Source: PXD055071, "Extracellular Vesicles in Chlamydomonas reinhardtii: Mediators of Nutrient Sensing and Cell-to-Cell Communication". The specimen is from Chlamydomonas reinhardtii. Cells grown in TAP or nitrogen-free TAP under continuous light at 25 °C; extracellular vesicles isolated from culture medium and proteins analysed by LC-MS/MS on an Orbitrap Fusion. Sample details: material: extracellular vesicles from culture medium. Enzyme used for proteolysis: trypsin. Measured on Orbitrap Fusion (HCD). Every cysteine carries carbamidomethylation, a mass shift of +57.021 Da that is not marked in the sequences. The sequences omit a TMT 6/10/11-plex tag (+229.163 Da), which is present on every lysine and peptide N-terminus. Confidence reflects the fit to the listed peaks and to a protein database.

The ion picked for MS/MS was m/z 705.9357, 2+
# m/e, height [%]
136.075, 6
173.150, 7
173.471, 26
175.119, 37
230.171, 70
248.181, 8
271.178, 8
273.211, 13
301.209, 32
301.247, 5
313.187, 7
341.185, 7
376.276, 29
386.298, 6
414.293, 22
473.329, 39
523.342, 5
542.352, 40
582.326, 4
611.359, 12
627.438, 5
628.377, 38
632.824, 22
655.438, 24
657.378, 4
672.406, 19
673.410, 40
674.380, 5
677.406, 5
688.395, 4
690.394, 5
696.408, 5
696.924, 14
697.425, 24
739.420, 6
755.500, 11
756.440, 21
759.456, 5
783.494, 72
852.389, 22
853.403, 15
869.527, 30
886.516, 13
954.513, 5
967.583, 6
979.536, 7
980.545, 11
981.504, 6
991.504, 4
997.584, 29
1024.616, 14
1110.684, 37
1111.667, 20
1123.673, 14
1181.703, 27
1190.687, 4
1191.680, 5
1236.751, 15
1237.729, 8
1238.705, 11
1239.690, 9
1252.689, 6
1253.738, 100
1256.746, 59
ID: ALQLQPSGVIR
ID confidence: very strong, 99%
Formula: C60[13C]4H112N17[15N]O17
Theoretical neutral mass: 1409.8557 Da
Intensity explained: 46%
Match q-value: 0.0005
Observed mass: 1409.857 Da
Ions assigned:
y1: 175.119
cleaved tag: 230.171
y2-NH3: 271.178
a1: 273.211
b1: 301.209
internal-PSGV: 341.185
a2: 386.298
b2: 414.293
b3: 542.352
y6-NH3: 611.359
a4: 627.438
y6: 628.377
b4: 655.438
precursor-NH3(2+): 697.425
y7-NH3: 739.420
a5: 755.500
y7: 756.440
b5: 783.494
y8: 869.527
b7: 967.583
y9: 997.584
b9: 1123.673
b10: 1236.751